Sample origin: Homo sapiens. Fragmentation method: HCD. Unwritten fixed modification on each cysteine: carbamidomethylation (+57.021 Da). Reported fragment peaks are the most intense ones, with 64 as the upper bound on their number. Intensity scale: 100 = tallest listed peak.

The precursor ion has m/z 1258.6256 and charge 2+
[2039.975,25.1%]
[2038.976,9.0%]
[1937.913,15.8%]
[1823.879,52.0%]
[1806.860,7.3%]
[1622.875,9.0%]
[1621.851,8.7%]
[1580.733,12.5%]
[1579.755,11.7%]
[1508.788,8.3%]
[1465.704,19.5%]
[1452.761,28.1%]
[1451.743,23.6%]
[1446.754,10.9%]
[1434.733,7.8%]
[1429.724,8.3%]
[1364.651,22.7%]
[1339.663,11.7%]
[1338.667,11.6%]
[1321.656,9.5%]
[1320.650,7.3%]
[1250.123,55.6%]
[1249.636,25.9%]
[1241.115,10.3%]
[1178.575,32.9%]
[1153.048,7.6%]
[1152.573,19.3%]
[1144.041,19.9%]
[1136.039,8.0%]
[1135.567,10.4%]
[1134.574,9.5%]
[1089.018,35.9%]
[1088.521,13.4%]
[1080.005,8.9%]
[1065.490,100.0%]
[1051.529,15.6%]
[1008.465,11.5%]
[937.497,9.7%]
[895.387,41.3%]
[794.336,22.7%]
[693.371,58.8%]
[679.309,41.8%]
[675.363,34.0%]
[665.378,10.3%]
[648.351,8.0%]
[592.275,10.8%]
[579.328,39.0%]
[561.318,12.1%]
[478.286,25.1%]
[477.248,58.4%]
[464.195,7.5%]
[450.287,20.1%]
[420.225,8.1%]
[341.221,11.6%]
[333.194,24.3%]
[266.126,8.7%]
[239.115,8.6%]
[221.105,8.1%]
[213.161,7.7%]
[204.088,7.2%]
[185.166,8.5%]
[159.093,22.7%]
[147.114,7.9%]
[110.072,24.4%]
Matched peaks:
1065.490,y10
693.371,b6
477.248,y4
1250.123,p-NH3++
1823.879,y16
679.309,y6
895.387,y8
579.328,b5
675.363,b6-H2O
1178.575,y11
1249.636,p-H2O++
478.286,b4
2039.975,b18
110.072,imm(H)
333.194,y2
1451.743,b12
794.336,y7
1364.651,y12
159.093,imm(W)
450.287,a4
1144.041,y20-NH3++
1465.704,y13
1152.573,b10
1937.913,y17
1051.529,b9
1088.521,y19++
561.318,b5-H2O
1339.663,b11 13C
1579.755,y14
1338.667,b11
341.221,b3
1008.465,y9
592.275,y5
1135.567,b10-NH3
665.378,a6
937.497,b8
1134.574,b10-H2O
1321.656,b11-NH3
2038.976,y18
1080.005,y19-NH3++
266.126,int. QH
1621.851,b14
239.115,int. HT
185.166,a2
1508.788,b13
221.105,int. HT-H2O
420.225,y3
147.114,y1
1434.733,b12-NH3
213.161,b2
1806.860,y16-NH3
1320.650,b11-H2O
First choice: IVQHTNPFNTWIGLTDSDGSWK 0.99
Molecular formula: C114H166N30O35
Calculated mass: 2515.2132 Da
Precursor error: +9.3 ppm
Taxon: Homo sapiens